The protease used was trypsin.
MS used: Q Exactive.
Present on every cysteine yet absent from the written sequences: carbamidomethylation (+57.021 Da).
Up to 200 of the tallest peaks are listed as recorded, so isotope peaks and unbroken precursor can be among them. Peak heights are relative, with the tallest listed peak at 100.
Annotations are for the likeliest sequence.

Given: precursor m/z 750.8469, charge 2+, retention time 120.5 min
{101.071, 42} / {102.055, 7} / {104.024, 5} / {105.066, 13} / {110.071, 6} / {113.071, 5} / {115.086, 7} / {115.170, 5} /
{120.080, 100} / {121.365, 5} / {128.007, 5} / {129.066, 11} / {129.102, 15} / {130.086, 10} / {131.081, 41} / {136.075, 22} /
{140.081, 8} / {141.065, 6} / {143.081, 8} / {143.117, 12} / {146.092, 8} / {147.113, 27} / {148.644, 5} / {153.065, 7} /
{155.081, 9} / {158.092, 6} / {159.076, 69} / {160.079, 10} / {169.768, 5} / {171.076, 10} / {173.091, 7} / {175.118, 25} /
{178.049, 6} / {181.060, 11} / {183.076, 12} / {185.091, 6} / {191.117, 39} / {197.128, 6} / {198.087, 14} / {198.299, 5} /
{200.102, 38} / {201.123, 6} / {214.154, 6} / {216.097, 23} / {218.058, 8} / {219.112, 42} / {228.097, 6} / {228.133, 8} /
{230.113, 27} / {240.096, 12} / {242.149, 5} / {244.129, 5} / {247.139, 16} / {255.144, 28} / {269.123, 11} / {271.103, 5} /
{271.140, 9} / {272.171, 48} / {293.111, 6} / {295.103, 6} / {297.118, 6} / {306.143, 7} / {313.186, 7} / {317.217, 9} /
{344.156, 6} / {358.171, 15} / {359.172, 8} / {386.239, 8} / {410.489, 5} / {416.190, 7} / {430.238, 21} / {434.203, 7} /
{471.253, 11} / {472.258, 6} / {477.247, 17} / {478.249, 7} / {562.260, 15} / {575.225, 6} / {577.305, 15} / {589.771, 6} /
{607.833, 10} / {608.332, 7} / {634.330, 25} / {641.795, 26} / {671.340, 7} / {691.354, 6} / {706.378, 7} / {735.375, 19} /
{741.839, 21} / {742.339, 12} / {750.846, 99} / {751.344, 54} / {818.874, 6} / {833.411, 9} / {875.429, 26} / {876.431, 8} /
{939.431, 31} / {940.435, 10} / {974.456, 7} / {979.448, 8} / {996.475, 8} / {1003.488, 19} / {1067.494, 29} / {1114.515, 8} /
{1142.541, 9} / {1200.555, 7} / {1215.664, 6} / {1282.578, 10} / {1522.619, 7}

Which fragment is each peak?
y1: 175.118
y2: 272.171
y4: 430.238
y5: 577.305
y6: 634.330
y7: 735.375
y9: 939.431
y10: 1067.494
y12: 1282.578
y12 2+: 641.795
b2: 219.112
b3: 306.143
b4: 434.203
b5: 562.260
y1-NH3: 158.092
y2-NH3: 255.144
y9-CH4SO: 875.429
y10-CH4SO: 1003.488
b4-H2O: 416.190
a2: 191.117
precursor-H2O 2+: 741.839
precursor 2+: 750.846
int. SQQ: 344.156
immonium Q: 101.071
immonium F: 120.080
precursor-H2O 2+ 13C: 742.339
precursor 2+ 13C: 751.344
y9-CH4SO 13C: 876.431
y9 13C: 940.435

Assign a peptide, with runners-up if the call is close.
FASQQGM[Oxidation]TGFGTPR [high, 99%]

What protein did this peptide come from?
BMA-UNC-87, isoform b (Bma-unc-87, A0A5S6PJF5), residues 292 to 305.

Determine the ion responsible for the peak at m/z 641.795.
m/z 641.795 = y12 2+; the last 12 residues (SQQGMTGFGTPR), charge 2+.

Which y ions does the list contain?
y1, y2, y4, y5, y6, y7, y9, y10 and y12.